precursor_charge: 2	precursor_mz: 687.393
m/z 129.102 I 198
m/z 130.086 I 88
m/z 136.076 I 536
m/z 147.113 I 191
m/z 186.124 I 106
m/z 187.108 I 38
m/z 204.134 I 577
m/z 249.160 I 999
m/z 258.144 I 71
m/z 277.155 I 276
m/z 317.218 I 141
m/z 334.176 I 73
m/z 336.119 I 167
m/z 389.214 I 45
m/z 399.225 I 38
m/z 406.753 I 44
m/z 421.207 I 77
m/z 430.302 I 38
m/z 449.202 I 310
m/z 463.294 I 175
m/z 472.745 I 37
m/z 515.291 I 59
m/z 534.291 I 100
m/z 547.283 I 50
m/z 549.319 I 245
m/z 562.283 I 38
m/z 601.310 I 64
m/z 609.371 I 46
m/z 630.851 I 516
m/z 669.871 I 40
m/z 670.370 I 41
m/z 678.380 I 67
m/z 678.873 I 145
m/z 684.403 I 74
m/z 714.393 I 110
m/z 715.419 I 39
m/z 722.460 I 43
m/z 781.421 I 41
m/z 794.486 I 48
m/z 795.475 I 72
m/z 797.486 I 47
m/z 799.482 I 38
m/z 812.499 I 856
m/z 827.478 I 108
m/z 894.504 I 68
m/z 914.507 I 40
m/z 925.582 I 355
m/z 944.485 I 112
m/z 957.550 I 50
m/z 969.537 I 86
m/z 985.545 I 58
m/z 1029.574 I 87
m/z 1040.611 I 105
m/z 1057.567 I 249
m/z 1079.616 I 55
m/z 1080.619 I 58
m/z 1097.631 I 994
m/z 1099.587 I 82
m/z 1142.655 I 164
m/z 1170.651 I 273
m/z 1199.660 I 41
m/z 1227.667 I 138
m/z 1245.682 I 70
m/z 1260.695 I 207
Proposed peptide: LYGDIPRELIGK (99%)
Annotation: 129.102 = y1-H2O, 130.086 = y1-NH3, 136.076 = imm(Y), 147.113 = y1, 186.124 = y2-H2O, 187.108 = y2-NH3, 204.134 = y2, 249.160 = a2, 277.155 = b2, 317.218 = y3, 334.176 = b3, 336.119 = int. YGD, 406.753 = y7(2+), 421.207 = a4, 430.302 = y4, 449.202 = b4, 463.294 = y8(2+), 472.745 = b8(2+), 534.291 = a5, 549.319 = y10(2+), 562.283 = b5, 609.371 = int. PRELI, 630.851 = y11(2+), 678.873 = parent-NH3(2+), 794.486 = y7-H2O, 795.475 = y7-NH3, 812.499 = y7, 925.582 = y8, 944.485 = b8, 1029.574 = a9, 1040.611 = y9, 1057.567 = b9, 1079.616 = y10-H2O, 1080.619 = y10-H2O isotope, 1097.631 = y10, 1142.655 = a10, 1170.651 = b10, 1227.667 = b11, 1260.695 = y11

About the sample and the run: Recorded for this sample: run type: standard. Ions fragmented via HCD. Origin: chemical peptide synthesis.